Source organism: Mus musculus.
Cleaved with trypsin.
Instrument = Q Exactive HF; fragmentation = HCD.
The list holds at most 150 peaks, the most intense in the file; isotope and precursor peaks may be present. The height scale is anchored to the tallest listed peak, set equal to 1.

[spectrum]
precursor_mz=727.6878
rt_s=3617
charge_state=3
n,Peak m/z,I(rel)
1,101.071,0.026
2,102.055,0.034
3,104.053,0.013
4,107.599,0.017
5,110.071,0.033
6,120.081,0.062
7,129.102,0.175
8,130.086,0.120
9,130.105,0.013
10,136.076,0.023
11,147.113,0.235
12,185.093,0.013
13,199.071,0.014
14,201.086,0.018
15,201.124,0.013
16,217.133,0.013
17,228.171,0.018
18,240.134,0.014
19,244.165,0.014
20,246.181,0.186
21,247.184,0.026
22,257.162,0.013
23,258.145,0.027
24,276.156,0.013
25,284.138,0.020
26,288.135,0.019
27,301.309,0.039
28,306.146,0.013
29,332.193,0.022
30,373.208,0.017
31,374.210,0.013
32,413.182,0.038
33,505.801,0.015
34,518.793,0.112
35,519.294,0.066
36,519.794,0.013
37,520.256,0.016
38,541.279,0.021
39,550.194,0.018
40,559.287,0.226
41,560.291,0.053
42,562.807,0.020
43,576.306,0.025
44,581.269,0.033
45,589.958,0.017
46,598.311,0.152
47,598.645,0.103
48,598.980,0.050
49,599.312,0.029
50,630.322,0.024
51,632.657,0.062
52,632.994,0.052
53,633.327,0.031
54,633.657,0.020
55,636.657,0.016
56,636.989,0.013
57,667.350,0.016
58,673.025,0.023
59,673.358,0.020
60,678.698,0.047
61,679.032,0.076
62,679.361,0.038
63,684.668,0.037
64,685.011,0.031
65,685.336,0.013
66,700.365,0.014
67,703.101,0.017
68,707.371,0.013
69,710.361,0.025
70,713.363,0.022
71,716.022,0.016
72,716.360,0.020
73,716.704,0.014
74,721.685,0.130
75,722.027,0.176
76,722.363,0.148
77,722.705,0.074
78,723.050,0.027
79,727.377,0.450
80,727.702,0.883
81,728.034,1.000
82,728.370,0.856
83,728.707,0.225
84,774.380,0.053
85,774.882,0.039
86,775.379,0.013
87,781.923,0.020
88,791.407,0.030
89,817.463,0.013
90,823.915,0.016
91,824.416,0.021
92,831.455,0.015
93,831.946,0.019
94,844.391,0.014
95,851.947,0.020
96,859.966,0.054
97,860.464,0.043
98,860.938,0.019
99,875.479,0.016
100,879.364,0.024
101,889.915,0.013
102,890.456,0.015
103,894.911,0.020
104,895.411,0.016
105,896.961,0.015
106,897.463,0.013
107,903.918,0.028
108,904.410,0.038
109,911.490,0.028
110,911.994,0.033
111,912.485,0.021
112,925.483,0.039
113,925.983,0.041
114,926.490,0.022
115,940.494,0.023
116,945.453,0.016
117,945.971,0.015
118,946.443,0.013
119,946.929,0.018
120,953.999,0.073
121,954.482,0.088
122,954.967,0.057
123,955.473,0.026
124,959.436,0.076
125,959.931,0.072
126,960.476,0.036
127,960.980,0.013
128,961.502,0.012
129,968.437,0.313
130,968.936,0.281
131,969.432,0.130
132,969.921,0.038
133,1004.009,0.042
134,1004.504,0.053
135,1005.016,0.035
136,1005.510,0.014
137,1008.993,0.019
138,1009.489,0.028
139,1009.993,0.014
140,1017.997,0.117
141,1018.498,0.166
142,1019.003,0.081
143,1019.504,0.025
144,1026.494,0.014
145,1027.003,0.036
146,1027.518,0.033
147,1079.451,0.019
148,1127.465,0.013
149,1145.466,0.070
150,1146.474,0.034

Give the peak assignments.
- 147.11: y1
- 246.18: y2
- 518.79: y9++
- 576.31: y10++
- 896.96: y16++
- 954.48: y17++
- 636.66: y17+++
- 1026.49: y19++
- 684.67: y19+++
- 1145.47: b11
- 903.92: b17++
- 968.44: b18++
- 129.10: y1-H2O
- 130.09: y1-NH3
- 228.17: y2-H2O
- 945.97: y17-NH3++
- 1018.00: y19-NH3++
- 199.07: b2-H2O
- 1127.47: b11-H2O
- 894.91: b17-H2O++
- 959.44: b18-H2O++
- 102.06: a1
- 721.69: prec-H2O+++
- 136.08: Y immonium
- 130.11: y1-H2O isotope
- 247.18: y2 isotope
- 519.29: y9++ isotope
- 519.79: y9++ 2nd isotope
- 636.99: y17+++ isotope
- 895.41: b17-H2O++ isotope
- 897.46: y16++ isotope
- 959.93: b18-H2O++ isotope
- 968.94: b18++ isotope
- 969.43: b18++ 2nd isotope
- 1018.50: y19-NH3++ isotope
- 1019.00: y19-NH3++ 2nd isotope
- 1019.50: y19-NH3++ 3rd isotope
- 1146.47: b11 isotope

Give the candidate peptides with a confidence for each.
ESGN[+0.9840]GRELGEDGLRAYTEVK (95%)